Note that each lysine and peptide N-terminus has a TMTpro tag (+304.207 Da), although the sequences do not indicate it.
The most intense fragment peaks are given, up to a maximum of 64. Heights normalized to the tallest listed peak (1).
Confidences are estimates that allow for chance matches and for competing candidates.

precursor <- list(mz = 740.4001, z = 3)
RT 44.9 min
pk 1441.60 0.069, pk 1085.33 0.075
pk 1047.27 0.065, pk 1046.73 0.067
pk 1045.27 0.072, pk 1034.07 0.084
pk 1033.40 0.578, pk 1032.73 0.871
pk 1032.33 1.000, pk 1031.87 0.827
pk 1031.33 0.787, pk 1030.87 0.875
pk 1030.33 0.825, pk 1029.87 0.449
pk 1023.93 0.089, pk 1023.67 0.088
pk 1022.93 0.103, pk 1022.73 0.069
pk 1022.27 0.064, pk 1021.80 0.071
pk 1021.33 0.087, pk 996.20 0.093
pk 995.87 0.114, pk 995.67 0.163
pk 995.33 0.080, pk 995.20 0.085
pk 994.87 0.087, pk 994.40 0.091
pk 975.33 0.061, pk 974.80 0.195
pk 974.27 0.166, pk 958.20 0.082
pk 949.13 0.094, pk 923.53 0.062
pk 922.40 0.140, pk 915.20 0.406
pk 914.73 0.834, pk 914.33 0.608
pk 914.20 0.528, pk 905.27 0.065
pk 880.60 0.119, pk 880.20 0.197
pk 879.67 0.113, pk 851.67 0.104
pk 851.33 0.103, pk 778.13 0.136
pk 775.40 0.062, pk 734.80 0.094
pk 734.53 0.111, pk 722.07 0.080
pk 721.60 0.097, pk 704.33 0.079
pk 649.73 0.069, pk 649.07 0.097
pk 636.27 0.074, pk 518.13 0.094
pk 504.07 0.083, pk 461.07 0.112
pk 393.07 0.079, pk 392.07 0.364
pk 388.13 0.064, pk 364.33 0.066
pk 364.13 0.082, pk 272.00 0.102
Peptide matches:
- SS[-18.0106]GPYGGGGQYFAKPR, likely
- S[-18.0106]SGPYGGGGQYFAKPR, long shot
The site of the modification is ambiguous.
Source protein: Heterogeneous nuclear ribonucleoprotein A1 (HNRNPA1, P09651)
Position in protein: 337-352
Fragment matches (top candidate): {"y2+": 272.00, "y3+": 704.33, "y4+": 775.40, "y4++": 388.13, "y5+": 922.40, "y6+": 1085.33, "y8++": 636.27, "y11+": 1441.60, "y11++": 721.60, "y13++": 851.67, "y14++": 880.20, "y15++": 914.73, "b1+": 392.07, "b2+": 461.07, "b3+": 518.13, "b5+": 778.13, "b8+": 949.13, "b9++": 504.07, "b11++": 649.07, "b14++": 974.80, "b15++": 1022.93, "a1+": 364.13, "parent-H2O+++": 734.53, "b1+ iso1": 393.07, "y5+ iso1": 923.53}

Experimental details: The sample was obtained from Homo sapiens. The sample: material: pluripotent stem cell chromatin; extract: anti-PCGF3+5 chromatin immunoprecipitation (RIME). The peptides result from digestion with trypsin. Spectra were acquired by CID fragmentation; the instrument was Orbitrap Fusion Lumos. Low-resolution MS/MS; allow 0.5 m/z on fragment masses.